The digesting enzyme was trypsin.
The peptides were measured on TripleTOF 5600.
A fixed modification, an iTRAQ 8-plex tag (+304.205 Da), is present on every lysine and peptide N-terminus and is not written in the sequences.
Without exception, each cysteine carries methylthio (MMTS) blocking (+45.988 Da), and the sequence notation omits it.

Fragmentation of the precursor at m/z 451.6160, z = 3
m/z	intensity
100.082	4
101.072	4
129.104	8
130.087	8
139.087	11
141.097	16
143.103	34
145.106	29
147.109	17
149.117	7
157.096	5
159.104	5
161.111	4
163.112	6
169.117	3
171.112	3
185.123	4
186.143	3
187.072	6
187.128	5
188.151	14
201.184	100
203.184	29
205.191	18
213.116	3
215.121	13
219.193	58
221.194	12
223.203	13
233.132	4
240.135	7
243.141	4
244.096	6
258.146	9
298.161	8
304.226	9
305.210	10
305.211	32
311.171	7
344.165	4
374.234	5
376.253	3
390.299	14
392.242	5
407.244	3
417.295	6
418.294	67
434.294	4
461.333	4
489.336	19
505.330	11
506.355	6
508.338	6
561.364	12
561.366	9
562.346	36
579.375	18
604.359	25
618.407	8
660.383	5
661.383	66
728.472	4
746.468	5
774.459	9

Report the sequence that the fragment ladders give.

Precursor m/z = 451.6160, charge = 3+, neutral mass = 1351.826 Da.

The b ladder begins at 1.007 (a proton) and is read from the N-terminus:
b1 418.294: +417.287 = L/I with the terminal +304.21
b2 489.336: +71.042 = A
b3 604.359: +115.023 = D
b4 661.383: +57.024 = G
b5 774.459: +113.076 = L/I
The last b ion falls 560.36 short of MH+ minus water, which corresponds to tentatively K(+304.21) + Q, order unknown

Together the steps give LADGL[gap 560.36], with each open stretch written as its mass. Mass does not tell L from I, so L stands for either.

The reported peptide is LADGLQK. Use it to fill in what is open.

560.36: QK(+304.21), 560.359 by calculation
The peptide's calculated mass is 1351.828 Da.

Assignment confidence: 0.98
Peak labels: 418.294 b1, 661.383 b4, 562.346 y2-NH3, 305.211 cleaved tag, 604.359 b3, 489.336 b2, 579.375 y2, 390.299 a1, 561.364 y2-H2O, 774.459 b5, 746.468 a5, 101.072 imm(Q), 461.333 a2, 434.294 y1-NH3